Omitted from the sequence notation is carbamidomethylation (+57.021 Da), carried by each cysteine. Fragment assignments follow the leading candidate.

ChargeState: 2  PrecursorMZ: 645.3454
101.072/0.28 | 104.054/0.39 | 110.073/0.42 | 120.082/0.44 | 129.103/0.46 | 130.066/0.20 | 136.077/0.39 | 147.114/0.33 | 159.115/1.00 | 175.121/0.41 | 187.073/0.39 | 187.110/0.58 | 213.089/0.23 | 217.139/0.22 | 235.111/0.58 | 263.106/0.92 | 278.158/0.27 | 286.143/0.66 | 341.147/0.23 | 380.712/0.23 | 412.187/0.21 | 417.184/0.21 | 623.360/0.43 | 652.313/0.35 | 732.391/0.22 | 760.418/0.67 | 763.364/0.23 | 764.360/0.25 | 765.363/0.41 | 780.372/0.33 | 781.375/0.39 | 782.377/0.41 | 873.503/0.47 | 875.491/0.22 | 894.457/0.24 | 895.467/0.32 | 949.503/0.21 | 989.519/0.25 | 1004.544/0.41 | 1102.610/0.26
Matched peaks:
m/z 175.121: y1 +R
m/z 623.360: y5
m/z 760.418: y6 +H
m/z 380.712: y6++
m/z 873.503: y7 +L
m/z 1004.544: y8 +M
m/z 187.073: b2 +DA
m/z 286.143: b3 +V
m/z 417.184: b4 +M
m/z 104.054: M immonium
m/z 110.073: H immonium
m/z 120.082: F immonium
Proposed peptide: DAVMLHSFTLR, 99%
Mods: none
Intensity explained: 34%
Backbone bonds with an ion: 6 of 10
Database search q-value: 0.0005
Protein: Pre-mRNA-processing factor 19 (PRPF19, Q9UMS4)
Location: 83-93
Organism: Homo sapiens
Measured neutral mass: 1288.676 Da
Order taken from the database: D1-A2, S7-L10

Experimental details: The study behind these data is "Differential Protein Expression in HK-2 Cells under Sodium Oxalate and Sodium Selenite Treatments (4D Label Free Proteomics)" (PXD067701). In terms of species, the sample is from Homo sapiens. Conditions of this sample: strain: HK-2; material: cells. The proteins had been digested by trypsin. The instrument was Q Exactive, and the fragmentation method was HCD.